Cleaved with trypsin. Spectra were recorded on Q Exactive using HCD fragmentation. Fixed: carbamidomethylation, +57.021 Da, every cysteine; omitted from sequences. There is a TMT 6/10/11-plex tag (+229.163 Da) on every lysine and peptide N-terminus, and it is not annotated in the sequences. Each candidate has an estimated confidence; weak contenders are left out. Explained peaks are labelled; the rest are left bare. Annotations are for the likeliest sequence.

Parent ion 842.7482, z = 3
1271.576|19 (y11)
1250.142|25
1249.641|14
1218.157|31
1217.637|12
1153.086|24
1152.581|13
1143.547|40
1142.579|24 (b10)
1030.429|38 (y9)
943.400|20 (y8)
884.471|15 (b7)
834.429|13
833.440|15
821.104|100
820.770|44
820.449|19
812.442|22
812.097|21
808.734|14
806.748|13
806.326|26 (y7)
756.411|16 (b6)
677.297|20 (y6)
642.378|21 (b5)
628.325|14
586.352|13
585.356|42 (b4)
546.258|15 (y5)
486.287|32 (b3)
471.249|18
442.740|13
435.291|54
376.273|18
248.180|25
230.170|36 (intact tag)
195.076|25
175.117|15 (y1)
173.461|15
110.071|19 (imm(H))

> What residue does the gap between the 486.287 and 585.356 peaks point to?
The gap comes to 99.069. The residue that fits is valine (V), residue mass 99.068.

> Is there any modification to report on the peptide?
No, none to report.

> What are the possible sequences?
ANAVGNQGSNIQLSHEMGEQGR
Confidence: 99%